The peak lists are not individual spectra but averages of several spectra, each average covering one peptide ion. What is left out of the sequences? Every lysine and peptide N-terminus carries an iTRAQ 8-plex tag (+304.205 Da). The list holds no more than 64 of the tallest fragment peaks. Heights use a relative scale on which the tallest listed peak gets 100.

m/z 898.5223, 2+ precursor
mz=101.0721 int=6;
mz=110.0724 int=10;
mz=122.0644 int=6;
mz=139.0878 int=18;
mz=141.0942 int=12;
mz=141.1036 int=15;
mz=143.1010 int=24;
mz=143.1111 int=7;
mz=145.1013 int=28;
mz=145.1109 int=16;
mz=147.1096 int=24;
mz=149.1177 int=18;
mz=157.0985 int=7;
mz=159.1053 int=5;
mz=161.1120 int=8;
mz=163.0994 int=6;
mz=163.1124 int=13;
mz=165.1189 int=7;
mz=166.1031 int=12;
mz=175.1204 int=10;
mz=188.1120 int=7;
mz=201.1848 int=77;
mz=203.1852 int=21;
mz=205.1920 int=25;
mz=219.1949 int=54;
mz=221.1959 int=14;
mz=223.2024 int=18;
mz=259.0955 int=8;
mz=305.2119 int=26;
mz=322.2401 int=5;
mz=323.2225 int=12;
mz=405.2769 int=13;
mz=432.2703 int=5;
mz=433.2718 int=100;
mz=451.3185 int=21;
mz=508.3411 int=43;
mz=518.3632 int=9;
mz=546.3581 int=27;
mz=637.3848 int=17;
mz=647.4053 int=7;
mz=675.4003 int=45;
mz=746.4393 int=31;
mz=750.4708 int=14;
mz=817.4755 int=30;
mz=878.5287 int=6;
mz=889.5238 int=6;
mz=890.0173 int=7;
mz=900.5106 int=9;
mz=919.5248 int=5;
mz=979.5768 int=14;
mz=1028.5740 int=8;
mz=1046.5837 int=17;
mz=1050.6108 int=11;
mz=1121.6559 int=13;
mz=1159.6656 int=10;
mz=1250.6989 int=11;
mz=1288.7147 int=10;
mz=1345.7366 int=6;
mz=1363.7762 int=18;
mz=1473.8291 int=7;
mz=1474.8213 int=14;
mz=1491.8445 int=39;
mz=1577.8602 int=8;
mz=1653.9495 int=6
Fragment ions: 433.2718 b1 | 675.4003 b3 | 508.3411 y2 | 746.4393 b4 | 817.4755 b5 | 546.3581 b2 | 305.2119 tag ion | 451.3185 y1 | 1363.7762 y10 | 1046.5837 b7 | 637.3848 y3 | 750.4708 y4 | 979.5768 y6 | 405.2769 a1 | 1121.6559 y8 | 1050.6108 y7 | 1250.6989 y9 | 1288.7147 b9 | 1159.6656 b8 | 518.3632 a2 | 900.5106 b6-H2O | 1028.5740 b7-H2O | 890.0173 prec-NH3++ | 647.4053 a3 | 878.5287 y5 | 889.5238 prec-H2O++ | 101.0721 imm. Q | 1345.7366 b10
Top hit: QLEAATQLEGK (very high, 99%)
PTMs: only the fixed ones
Explained intensity: 48%
Protein match: Chaperone protein ClpB (clpB, P63284)
Species: Escherichia coli

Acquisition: Taxon: Escherichia coli. Fragmentation technique: HCD.